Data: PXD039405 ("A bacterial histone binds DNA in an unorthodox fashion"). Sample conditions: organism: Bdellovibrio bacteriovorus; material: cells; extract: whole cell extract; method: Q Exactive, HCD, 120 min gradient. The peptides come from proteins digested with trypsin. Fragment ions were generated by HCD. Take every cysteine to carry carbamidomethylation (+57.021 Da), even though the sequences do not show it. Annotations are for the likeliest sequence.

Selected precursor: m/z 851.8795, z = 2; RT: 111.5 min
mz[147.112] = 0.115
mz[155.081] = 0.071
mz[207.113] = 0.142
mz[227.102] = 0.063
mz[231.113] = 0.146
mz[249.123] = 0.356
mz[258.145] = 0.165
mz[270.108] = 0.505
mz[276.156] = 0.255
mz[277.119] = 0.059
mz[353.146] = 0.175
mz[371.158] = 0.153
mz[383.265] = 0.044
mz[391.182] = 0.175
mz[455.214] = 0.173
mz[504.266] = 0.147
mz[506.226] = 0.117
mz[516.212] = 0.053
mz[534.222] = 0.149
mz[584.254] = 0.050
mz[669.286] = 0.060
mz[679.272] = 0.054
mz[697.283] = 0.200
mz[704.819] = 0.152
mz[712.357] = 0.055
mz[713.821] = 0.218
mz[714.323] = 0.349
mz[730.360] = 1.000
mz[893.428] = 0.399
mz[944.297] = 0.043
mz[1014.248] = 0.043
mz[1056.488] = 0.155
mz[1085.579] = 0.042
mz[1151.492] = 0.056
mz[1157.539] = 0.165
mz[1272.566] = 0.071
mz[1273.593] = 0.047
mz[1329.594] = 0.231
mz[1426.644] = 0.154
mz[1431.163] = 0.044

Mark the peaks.
147.112 y1, 276.156 y2, 391.182 y3, 504.266 y4, 730.360 y6, 893.428 y7, 1056.488 y8, 1157.539 y9, 1272.566 y10, 1329.594 y11, 1426.644 y12, 713.821 y12²⁺, 277.119 b2, 258.145 y2-H2O, 712.357 y6-H2O, 704.819 y12-H2O²⁺, 249.123 a2, 155.081 internal PG, 227.102 internal PE, 270.108 internal PGD, 371.158 internal PGDT, 455.214 internal PEID, 534.222 internal PGDTY, 584.254 internal PEIDE, 697.283 internal PGDTYY, 714.323 y12²⁺ M+1

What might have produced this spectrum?
EFPGDTYYPEIDEK
Match confidence: high, 99%

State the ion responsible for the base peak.
m/z 730.360 corresponds to y6, i.e. the last 6 residues (PEIDEK), charge 1+.

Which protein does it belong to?
Dihydrofolate reductase (B9G79_03225, A0A1Z3N590, Bdellovibrio bacteriovorus), residues 132 to 145.

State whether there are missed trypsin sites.
No missed sites.